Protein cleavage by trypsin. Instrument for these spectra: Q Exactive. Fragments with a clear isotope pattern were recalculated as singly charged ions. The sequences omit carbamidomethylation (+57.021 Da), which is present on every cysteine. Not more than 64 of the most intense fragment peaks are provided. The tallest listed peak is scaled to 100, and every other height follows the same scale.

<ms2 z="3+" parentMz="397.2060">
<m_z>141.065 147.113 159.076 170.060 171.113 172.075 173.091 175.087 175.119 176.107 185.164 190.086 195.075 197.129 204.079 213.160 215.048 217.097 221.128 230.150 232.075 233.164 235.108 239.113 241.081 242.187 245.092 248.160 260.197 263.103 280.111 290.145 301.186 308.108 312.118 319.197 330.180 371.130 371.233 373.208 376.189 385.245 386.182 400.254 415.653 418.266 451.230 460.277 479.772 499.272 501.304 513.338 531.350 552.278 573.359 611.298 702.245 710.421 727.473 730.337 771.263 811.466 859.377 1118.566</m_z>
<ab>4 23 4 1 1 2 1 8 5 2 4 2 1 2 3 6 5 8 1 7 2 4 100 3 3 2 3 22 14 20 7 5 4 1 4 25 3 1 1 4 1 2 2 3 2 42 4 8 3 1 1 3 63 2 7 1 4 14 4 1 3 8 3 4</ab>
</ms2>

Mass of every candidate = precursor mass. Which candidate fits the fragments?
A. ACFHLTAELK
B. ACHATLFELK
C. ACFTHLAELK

ACFTHLAELK, choice C. Tally of matched b and y ions: 8 for A, 5 for B and 10 for C.

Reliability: 99%
Fragment matches:
y1 147.113
a2 204.079
b2 232.075
y2-18 242.187
y2 260.197
y3-18 371.233
y4 460.277
y8^2 479.772
y5 573.359
y6 710.421
b6 730.337
y7 811.466
y9 1118.566